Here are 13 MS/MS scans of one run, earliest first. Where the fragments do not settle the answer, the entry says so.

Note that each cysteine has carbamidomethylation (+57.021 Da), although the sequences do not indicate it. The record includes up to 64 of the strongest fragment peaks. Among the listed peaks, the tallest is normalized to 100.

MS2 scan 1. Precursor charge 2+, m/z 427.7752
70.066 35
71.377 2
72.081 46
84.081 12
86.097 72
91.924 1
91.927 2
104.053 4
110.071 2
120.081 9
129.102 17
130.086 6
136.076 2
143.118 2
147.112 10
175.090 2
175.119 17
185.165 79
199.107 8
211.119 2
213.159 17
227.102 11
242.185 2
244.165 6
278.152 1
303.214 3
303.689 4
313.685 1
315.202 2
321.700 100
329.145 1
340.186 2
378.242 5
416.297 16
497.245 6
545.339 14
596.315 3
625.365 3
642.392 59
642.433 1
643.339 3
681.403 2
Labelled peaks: 70.066 [imm(P)]; 72.081 [imm(V)]; 84.081 [imm(K-NH3)]; 86.097 [imm(L/I)]; 175.119 [y1]; 185.165 [a2]; 199.107 [internal PE-CO]; 213.159 [b2]; 227.102 [internal PE]; 242.185 [internal LK]; 303.214 [y2]; 321.700 [y5++]; 340.186 [internal LPE]; 378.242 [y6++]; 416.297 [y3]; 545.339 [y4]; 625.365 [y5-NH3]; 642.392 [y5]
Matches:
1. VLPELKR (confidence 95%)
Modifications: none | Elemental formula: C39H71N11O10 | Calculated mass: 853.5385 Da | Matched intensity: 84% | Observed mass: 853.536 Da | Order taken from the database: none

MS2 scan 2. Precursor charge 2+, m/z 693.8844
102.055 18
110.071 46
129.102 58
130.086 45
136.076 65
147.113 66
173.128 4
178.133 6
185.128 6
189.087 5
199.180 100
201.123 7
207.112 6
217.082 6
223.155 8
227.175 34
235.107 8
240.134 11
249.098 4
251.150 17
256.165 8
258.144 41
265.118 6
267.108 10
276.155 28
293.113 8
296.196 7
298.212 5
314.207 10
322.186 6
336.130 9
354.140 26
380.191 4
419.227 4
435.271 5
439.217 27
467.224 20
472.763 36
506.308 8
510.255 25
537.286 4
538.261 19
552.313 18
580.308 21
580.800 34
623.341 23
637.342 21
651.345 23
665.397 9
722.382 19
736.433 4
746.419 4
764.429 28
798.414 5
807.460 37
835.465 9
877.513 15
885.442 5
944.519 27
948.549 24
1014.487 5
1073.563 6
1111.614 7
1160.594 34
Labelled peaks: 102.055 [imm(E)]; 110.071 [imm(H)]; 129.102 [y1-H2O]; 130.086 [y1-NH3]; 136.076 [imm(Y)]; 147.113 [y1]; 173.128 [internal LS-CO]; 185.128 [internal LA]; 189.087 [internal SE-CO]; 199.180 [a2]; 201.123 [internal LS]; 207.112 [internal AY-CO]; 217.082 [internal SE]; 223.155 [internal HL-CO]; 227.175 [b2]; 235.107 [internal AY]; 249.098 [internal EH-H2O]; 251.150 [internal HL]; 256.165 [internal ALA]; 258.144 [y2-H2O]; 265.118 [internal YE-CO]; 267.108 [internal EH]; 276.155 [y2]; 293.113 [internal YE]; 296.196 [b3-H2O]; 298.212 [internal LAL]; 314.207 [b3]; 322.186 [internal HLA]; 336.130 [internal SEH-H2O]; 354.140 [internal SEH]; 380.191 [internal EHL]; 419.227 [internal ALAY]; 435.271 [internal HLAL]; 439.217 [y3]; 467.224 [internal LSEH]; 472.763 [y8++]; 510.255 [y4]; 537.286 [y9++]; 552.313 [a5]; 580.308 [b5]; 580.800 [y10++]; 623.341 [y5]; 637.342 [y11++]; 736.433 [a7]; 746.419 [b7-H2O]; 764.429 [b7]; 807.460 [y7]; 877.513 [b8]; 944.519 [y8]; 948.549 [b9]; 1073.563 [y9]; 1111.614 [b10]; 1160.594 [y10]
Matches:
1. LLSEHLALAYEK (confidence 90%)
2. LLSEHALLAYEK (confidence 10%)
Modifications: none | Elemental formula: C64H103N15O19 | Calculated mass: 1385.7555 Da | Matched intensity: 90% | Protein: Phenylacetate--CoA ligase (Cthe_2792, A3DJ62) | Observed mass: 1385.754 Da | Order taken from the database: L6-A7

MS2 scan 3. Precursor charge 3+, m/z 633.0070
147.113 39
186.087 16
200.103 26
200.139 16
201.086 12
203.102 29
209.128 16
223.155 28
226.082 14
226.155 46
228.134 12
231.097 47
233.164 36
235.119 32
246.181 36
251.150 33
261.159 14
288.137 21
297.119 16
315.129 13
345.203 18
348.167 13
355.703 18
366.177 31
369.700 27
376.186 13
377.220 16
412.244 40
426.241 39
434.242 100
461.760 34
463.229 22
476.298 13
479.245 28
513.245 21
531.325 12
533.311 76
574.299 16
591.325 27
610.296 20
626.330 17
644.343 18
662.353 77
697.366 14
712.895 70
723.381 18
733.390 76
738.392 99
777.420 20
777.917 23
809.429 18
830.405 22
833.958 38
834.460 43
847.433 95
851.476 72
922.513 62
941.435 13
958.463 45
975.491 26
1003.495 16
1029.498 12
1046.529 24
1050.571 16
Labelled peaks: 147.113 [y1]; 186.087 [internal NA]; 200.103 [internal AQ]; 201.086 [internal AE]; 209.128 [b2-NH3]; 223.155 [internal HI-CO]; 226.155 [b2]; 233.164 [internal FL-CO]; 235.119 [internal PH]; 246.181 [y2]; 251.150 [internal HI]; 261.159 [internal FL]; 288.137 [internal VGM]; 297.119 [internal NAE-H2O]; 315.129 [internal NAE]; 345.203 [b3-H2O]; 366.177 [internal HID]; 369.700 [b6++]; 376.186 [internal IDF]; 377.220 [y3]; 426.241 [b7++]; 434.242 [y4]; 461.760 [b8++]; 463.229 [internal PHID]; 476.298 [b4]; 479.245 [y9-H2O++]; 513.245 [internal HIDF]; 533.311 [y5]; 574.299 [b5-NH3]; 591.325 [b5]; 610.296 [internal PHIDF]; 644.343 [y6-H2O]; 662.353 [y6]; 723.381 [b13-H2O++]; 733.390 [y7]; 738.392 [b6]; 830.405 [y8-NH3]; 847.433 [y8]; 851.476 [b7]; 922.513 [b8]; 958.463 [y9-NH3]; 975.491 [y9]; 1029.498 [y10-NH3]; 1046.529 [y10]; 1050.571 [b9]
Matches:
1. KPHIDFLAQNAEVGMVK (confidence 99%)
Modifications: none | Elemental formula: C85H137N23O24S | Calculated mass: 1895.9928 Da | Matched intensity: 77% | Protein: Proposed homoserine kinase (Cthe_1292, A3DEZ5) | Observed mass: 1895.999 Da | Order taken from the database: K1-P2, H3-I4

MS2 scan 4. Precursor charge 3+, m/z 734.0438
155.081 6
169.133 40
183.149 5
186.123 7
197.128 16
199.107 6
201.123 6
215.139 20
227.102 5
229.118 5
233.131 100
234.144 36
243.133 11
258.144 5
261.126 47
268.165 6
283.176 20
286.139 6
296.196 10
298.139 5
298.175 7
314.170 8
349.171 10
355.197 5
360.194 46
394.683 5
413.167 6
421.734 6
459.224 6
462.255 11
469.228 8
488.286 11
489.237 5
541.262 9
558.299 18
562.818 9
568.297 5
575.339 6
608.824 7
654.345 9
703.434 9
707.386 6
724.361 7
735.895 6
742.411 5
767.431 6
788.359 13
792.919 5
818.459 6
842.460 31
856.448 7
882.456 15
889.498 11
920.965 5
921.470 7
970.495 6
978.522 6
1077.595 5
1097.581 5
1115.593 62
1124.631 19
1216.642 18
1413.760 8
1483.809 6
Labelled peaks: 155.081 [internal GP]; 197.128 [b2-CH4SO]; 199.107 [internal TP]; 201.123 [internal VT]; 227.102 [internal PE]; 229.118 [internal VE]; 233.131 [a2]; 234.144 [y2]; 261.126 [b2]; 286.139 [internal VEG]; 296.196 [b3-CH4SO]; 298.139 [internal PEA]; 298.175 [internal PVT]; 349.171 [y3]; 355.197 [internal GPVT]; 360.194 [b3]; 413.167 [internal PEAD]; 462.255 [y4]; 489.237 [b4]; 541.262 [internal PEADK]; 558.299 [y10++]; 575.339 [y5]; 608.824 [y11++]; 654.345 [internal PEADKI]; 703.434 [y6]; 724.361 [b8-CH4SO]; 788.359 [b8]; 818.459 [y7]; 856.448 [y17++]; 889.498 [y8]; 920.965 [y18++]; 921.470 [y18++ isotope]; 970.495 [y19++]; 1097.581 [y10-H2O]; 1115.593 [y10]; 1216.642 [y11]
Matches:
1. M[Oxidation]IVEGANGPVTPEADKILDSK (confidence 99%)
Modifications: oxidation on M1 | Elemental formula: C94H158N24O34S | Calculated mass: 2199.1093 Da | Matched intensity: 65% | Protein: Glutamate dehydrogenase (COPRO5265_0158, B5Y6Y1) | Observed mass: 2199.110 Da | Order taken from the database: M1-I2, G5-G8, P9-V10, P12-E13, S20-K21

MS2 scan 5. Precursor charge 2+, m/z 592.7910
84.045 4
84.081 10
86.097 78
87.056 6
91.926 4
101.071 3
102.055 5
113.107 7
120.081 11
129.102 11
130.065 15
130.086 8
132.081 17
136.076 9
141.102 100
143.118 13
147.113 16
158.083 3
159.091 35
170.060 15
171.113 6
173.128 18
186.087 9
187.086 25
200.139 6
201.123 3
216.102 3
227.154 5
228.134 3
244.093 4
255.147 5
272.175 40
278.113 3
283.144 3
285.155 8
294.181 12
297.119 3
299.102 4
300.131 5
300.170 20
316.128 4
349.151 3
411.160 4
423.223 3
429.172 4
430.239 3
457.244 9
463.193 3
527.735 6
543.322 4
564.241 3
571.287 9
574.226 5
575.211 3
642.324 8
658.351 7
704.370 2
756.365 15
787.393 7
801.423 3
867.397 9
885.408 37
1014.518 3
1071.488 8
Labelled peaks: 84.045 [imm(E-H2O)]; 84.081 [imm(K-NH3)]; 86.097 [imm(L/I)]; 87.056 [imm(N)]; 102.055 [imm(E)]; 120.081 [imm(F)]; 129.102 [y1-H2O]; 130.086 [y1-NH3]; 136.076 [imm(Y)]; 147.113 [y1]; 159.091 [imm(W)]; 186.087 [internal NA]; 244.093 [internal EN]; 272.175 [a2]; 278.113 [internal NY]; 294.181 [y2]; 300.131 [internal NAN]; 300.170 [b2]; 316.128 [internal WE]; 349.151 [internal ANY]; 429.172 [internal ENAN]; 457.244 [y3]; 463.193 [internal NANY]; 527.735 [y8-NH3++]; 571.287 [y4]; 642.324 [y5]; 756.365 [y6]; 867.397 [y7-H2O]; 885.408 [y7]; 1071.488 [y8]
Matches:
1. LWENANYFK (confidence 99%)
Modifications: none | Elemental formula: C57H77N13O15 | Calculated mass: 1183.5662 Da | Matched intensity: 56% | Protein: 8-amino-7-oxononanoate synthase (COPRO5265_1289, B5Y9Z4) | Observed mass: 1183.567 Da | Order taken from the database: none

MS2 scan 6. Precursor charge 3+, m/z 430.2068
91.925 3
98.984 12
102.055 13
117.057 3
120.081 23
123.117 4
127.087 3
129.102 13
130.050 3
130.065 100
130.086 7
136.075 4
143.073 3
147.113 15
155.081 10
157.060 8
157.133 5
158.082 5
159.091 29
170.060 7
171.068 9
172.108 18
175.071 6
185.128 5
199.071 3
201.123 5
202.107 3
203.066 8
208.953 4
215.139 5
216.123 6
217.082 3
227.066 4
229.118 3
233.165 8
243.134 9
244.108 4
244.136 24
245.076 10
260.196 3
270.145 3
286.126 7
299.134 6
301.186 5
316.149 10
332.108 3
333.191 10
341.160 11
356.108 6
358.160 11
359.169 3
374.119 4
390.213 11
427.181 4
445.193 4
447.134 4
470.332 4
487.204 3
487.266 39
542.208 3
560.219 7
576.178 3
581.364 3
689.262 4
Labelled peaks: 102.055 [imm(E)]; 129.102 [y1-H2O]; 130.086 [y1-NH3]; 147.113 [y1]; 159.091 [imm(W)]; 175.071 [a2]; 203.066 [b2]; 244.136 [y4++]; 316.149 [b3]; 333.191 [y2]; 341.160 [internal PGW]; 356.108 [internal EDE-H2O]; 358.160 [internal DIE]; 374.119 [internal EDE]; 390.213 [y3]; 427.181 [b4-H2O]; 445.193 [b4]; 487.204 [internal IEDE]; 487.266 [y4]; 542.208 [b5-H2O]; 560.219 [b5]; 689.262 [b6]
Matches:
1. SDIEDELPGWK (confidence 99%)
Modifications: none | Elemental formula: C57H85N13O21 | Calculated mass: 1287.5983 Da | Matched intensity: 42% | Protein: Corrinoid/iron-sulfur protein large subunit (acsC, F4LVQ0) | Observed mass: 1287.599 Da | Order taken from the database: S1-D2

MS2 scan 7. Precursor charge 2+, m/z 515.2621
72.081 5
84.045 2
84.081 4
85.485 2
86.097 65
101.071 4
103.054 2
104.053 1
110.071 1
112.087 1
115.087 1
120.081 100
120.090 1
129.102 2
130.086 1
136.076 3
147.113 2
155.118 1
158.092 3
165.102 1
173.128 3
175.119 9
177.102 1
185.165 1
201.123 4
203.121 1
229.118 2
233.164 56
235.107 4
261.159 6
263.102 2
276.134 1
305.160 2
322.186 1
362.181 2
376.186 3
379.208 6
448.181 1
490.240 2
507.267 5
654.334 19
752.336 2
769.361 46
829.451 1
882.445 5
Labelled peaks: 84.045 [imm(Q-NH3)]; 86.097 [imm(L/I)]; 101.071 [imm(Q)]; 112.087 [imm(R-NH3)]; 120.081 [imm(F)]; 158.092 [y1-NH3]; 175.119 [y1]; 201.123 [internal ID-CO]; 229.118 [internal ID]; 233.164 [a2]; 235.107 [internal DF-CO]; 261.159 [b2]; 263.102 [internal DF]; 276.134 [internal FQ]; 305.160 [y2-NH3]; 322.186 [y2]; 362.181 [y3-NH3]; 376.186 [b3]; 379.208 [y3]; 448.181 [internal DFQG]; 490.240 [y4-NH3]; 507.267 [y4]; 654.334 [y5]; 752.336 [y6-NH3]; 769.361 [y6]; 882.445 [y7]
Matches:
1. FIDFQGFR (confidence 99%)
Modifications: none | Elemental formula: C50H68N12O12 | Calculated mass: 1028.5080 Da | Matched intensity: 91% | Protein: Serine hydroxymethyltransferase (glyA, B5Y8G6) | Observed mass: 1028.510 Da | Order taken from the database: none

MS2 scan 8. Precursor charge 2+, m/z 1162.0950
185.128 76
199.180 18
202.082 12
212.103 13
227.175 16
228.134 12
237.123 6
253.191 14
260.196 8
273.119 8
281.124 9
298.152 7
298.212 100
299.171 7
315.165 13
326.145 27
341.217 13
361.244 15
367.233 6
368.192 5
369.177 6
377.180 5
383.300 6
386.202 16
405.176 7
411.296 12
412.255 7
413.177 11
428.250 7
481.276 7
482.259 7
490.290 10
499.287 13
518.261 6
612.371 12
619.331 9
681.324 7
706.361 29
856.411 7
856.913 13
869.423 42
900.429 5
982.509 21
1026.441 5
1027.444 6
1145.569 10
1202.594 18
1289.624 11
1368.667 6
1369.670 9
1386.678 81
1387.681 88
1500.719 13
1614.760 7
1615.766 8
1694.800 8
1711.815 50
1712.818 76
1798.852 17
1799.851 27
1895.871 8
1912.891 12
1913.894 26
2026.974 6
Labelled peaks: 185.128 [b2]; 199.180 [internal II-CO]; 202.082 [internal NS]; 212.103 [internal PN]; 227.175 [internal II]; 228.134 [internal IN]; 260.196 [y2]; 298.212 [b3]; 315.165 [internal INS]; 326.145 [internal PNN]; 341.217 [internal IIN]; 361.244 [y3]; 383.300 [a4]; 405.176 [internal PSGY]; 411.296 [b4]; 413.177 [internal NSPN]; 428.250 [internal IINS]; 490.290 [y4]; 518.261 [internal PSGYI]; 612.371 [b6]; 619.331 [y5]; 681.324 [internal PSGYIY]; 706.361 [y6]; 856.411 [y15++]; 856.913 [y15++ isotope]; 869.423 [y7]; 982.509 [y8]; 1145.569 [y9]; 1202.594 [y10]; 1289.624 [y11]; 1368.667 [y12-H2O]; 1369.670 [y12-H2O isotope]; 1386.678 [y12]; 1387.681 [y12 isotope]; 1500.719 [y13]; 1614.760 [y14]; 1615.766 [y14 isotope]; 1694.800 [y15-NH3]; 1711.815 [y15]; 1712.818 [y15 isotope]; 1798.852 [y16]; 1799.851 [y16 isotope]; 1895.871 [y17-NH3]; 1912.891 [y17]; 1913.894 [y17 isotope]
Matches:
1. AIIINSPNNPSGYIYSEETLK (confidence 99%)
Modifications: none | Elemental formula: C104H163N25O35 | Calculated mass: 2322.1743 Da | Matched intensity: 87% | Protein: Aminotransferase (Cthe_0580, A3DCY7) | Observed mass: 2322.175 Da | Order taken from the database: A1-I2, L20-K21

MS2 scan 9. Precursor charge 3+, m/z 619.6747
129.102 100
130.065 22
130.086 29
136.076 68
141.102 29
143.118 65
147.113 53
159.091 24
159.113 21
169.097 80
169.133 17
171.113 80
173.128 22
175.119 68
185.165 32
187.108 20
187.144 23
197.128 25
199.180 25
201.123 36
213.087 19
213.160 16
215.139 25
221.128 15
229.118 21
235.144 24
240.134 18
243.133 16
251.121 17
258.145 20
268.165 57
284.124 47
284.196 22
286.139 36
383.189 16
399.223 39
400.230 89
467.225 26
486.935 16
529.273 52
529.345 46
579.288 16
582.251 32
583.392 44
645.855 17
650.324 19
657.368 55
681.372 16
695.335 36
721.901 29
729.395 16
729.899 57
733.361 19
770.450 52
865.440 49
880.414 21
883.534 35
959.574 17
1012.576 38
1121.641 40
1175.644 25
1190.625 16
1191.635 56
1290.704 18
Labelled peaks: none
Matches: unassigned
Observed mass: 1856.002 Da

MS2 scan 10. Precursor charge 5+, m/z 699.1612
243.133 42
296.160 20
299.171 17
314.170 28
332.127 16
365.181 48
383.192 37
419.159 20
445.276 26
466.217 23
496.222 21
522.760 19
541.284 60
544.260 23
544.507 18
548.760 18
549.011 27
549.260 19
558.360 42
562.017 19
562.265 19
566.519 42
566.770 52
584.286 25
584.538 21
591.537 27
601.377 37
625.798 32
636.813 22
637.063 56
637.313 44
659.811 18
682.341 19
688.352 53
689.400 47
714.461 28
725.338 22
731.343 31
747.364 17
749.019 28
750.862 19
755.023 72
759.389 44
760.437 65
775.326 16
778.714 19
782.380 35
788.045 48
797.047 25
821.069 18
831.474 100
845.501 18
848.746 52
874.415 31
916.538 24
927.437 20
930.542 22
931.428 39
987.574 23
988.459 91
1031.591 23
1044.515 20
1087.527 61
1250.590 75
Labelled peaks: 299.171 [internal INA]; 445.276 [y4]; 466.217 [b7++]; 522.760 [b8++]; 558.360 [y5]; 689.400 [y6]; 731.343 [b18+++]; 755.023 [b19+++]; 760.437 [y7]; 788.045 [b20+++]; 821.069 [b21+++]; 831.474 [y8]; 930.542 [y9]; 931.428 [b7]; 1031.591 [y10]; 1044.515 [b8]
Matches:
1. RLKEECDIPIFHDDQHGTAVVTVAAMINALK (confidence 90%)
Modifications: only the fixed ones | Elemental formula: C152H247N43O47S2 | Calculated mass: 3490.7701 Da | Matched intensity: 29% | Protein: Malic protein NAD-binding protein (Cthe_0344, A3DCA3) | Observed mass: 3490.770 Da | Order taken from the database: R1-D7, P9-T18, N28-K31
Further peaks fit a co-eluting peptide: ELASMAEIYVNDAFGTAHR [z=3] - 243.133 [b2]; 314.170 [b3]; 541.284 [y5]; 688.352 [y6]; 759.389 [y7]; 874.415 [y8]; 988.459 [y9]; 1087.527 [y10]; 1250.590 [y11]

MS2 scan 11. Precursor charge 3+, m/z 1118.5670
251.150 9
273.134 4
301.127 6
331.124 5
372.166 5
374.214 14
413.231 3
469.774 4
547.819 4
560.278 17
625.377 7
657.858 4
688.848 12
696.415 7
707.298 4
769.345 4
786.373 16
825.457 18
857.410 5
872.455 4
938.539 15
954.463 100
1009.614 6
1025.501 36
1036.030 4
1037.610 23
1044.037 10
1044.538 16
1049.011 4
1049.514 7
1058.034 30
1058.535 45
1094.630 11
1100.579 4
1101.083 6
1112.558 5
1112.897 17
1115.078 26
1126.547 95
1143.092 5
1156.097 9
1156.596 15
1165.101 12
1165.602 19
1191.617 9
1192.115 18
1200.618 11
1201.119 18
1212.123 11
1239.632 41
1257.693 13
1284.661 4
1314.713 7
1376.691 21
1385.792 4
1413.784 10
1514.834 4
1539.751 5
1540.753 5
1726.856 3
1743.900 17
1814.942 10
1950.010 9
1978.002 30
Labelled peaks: 251.150 [internal HI]; 273.134 [internal YH-CO]; 301.127 [internal YH]; 331.124 [internal TND]; 372.166 [internal AYH]; 374.214 [y4]; 413.231 [b8++]; 469.774 [b9++]; 547.819 [b11++]; 560.278 [y6]; 625.377 [b6]; 657.858 [b13++]; 688.848 [y14++]; 696.415 [b7]; 769.345 [y8-NH3]; 786.373 [y8]; 825.457 [b8]; 857.410 [y9]; 872.455 [b17++]; 938.539 [b9]; 954.463 [y10]; 1009.614 [a10]; 1025.501 [y11]; 1037.610 [b10]; 1049.011 [y21++]; 1049.514 [b20-NH3++]; 1058.034 [b20++]; 1058.535 [b20++ isotope]; 1094.630 [b11]; 1112.558 [precursor-H2O+++]; 1112.897 [precursor-NH3+++]; 1126.547 [y12]; 1156.097 [b22-H2O++]; 1156.596 [b22-NH3++]; 1165.101 [b22++]; 1165.602 [b22++ isotope]; 1191.617 [b23-H2O++]; 1192.115 [b23-NH3++]; 1200.618 [b23++]; 1201.119 [b23++ isotope]; 1239.632 [y13]; 1257.693 [b12]; 1284.661 [b25++]; 1314.713 [b13]; 1376.691 [y14]; 1385.792 [a14]; 1413.784 [b14]; 1514.834 [b15]; 1539.751 [y15]; 1540.753 [y15 isotope]; 1743.900 [b17]; 1814.942 [b18]; 1950.010 [a19]; 1978.002 [b19]
Matches:
1. RGANILAEIVGYGVTNDAYHITAPAPEGEGAAR (confidence 99%)
Modifications: none | Elemental formula: C146H229N43O48 | Calculated mass: 3352.6800 Da | Matched intensity: 90% | Protein: 3-oxoacyl-[acyl-carrier-protein] synthase 2 (Cthe_0932, A3DDY7) | Observed mass: 3352.679 Da | Order taken from the database: R1-L6, N16-D17, P26-E27, G28-E29, G30-R33

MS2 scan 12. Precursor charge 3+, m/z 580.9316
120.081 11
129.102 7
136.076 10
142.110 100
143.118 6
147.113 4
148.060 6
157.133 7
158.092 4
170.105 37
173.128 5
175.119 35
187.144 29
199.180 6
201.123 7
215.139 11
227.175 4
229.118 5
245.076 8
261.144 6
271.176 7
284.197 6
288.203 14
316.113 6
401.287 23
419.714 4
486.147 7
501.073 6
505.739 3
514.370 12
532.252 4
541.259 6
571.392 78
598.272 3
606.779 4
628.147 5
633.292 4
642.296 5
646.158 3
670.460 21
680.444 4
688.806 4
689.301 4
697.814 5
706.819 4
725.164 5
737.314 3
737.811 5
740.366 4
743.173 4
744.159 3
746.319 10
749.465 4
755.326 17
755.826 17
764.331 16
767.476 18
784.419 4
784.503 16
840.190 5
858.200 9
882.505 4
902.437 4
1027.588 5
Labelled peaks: none
Matches: none found
Observed mass: 1739.773 Da

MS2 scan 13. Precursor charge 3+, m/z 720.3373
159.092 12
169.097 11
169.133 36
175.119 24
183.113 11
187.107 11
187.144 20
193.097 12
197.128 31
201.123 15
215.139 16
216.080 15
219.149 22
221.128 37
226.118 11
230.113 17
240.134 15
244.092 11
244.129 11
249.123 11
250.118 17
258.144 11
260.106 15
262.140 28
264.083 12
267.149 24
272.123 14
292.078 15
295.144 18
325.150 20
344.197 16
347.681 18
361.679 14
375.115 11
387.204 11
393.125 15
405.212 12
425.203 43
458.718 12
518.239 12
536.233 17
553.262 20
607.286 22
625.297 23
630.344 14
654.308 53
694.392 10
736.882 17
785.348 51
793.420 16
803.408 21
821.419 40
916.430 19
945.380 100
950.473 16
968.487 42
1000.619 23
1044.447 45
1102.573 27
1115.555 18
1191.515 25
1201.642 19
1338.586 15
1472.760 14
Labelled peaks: 169.133 [internal PV-CO]; 197.128 [internal PV]; 230.113 [internal TQ]; 240.134 [b2-H2O]; 244.129 [y2-H2O]; 258.144 [b2]; 260.106 [internal VC]; 262.140 [y2]; 264.083 [internal CM-CO]; 267.149 [internal FF-CO]; 292.078 [internal CM]; 295.144 [internal FF]; 344.197 [internal FPV]; 361.679 [b6++]; 375.115 [internal CMT-H2O]; 393.125 [internal CMT]; 425.203 [y3]; 536.233 [y4-NH3]; 553.262 [y4]; 607.286 [b5-H2O]; 625.297 [b5]; 654.308 [y5]; 785.348 [y6]; 793.420 [a7]; 803.408 [b7-H2O]; 821.419 [b7]; 945.380 [y7]; 950.473 [b8-H2O]; 968.487 [b8]; 1044.447 [y8]; 1115.555 [b9]; 1191.515 [y9]; 1338.586 [y10]
Matches:
1. EKGYFPVFFVCMTQYDK (confidence 99%)
Modifications: only the fixed ones | Elemental formula: C102H143N21O27S2 | Calculated mass: 2157.9904 Da | Matched intensity: 63% | Protein: 2,3-bisphosphoglycerate-independent phosphoglycerate mutase (gpmI, A3DBQ2) | Observed mass: 2157.990 Da | Order taken from the database: E1-K2, G3-F5, D16-K17

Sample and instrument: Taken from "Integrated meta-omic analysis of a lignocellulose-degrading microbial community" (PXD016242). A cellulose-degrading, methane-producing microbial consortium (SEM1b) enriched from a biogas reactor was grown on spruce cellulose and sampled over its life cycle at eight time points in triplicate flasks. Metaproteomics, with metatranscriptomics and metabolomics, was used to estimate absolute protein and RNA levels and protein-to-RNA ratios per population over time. Cells separated from substrate by centrifugation, bead-beating lysis, SDS-PAGE with each lane cut into 16 slices, in-gel trypsin digestion, C18 desalting; nanoLC-MS/MS on Q Exactive, 90 min gradient, data-dependent top-10, label-free quantification. The sample: organism: SEM1b microbial consortium (Ruminiclostridium thermocellum, Coprothermobacter proteolyticus, Methanothermobacter thermautotrophicus and others); material: cells from culture; medium: spruce cellulose medium; time: 13 h. For digestion, trypsin was used. MS/MS on Q Exactive, fragmentation by HCD.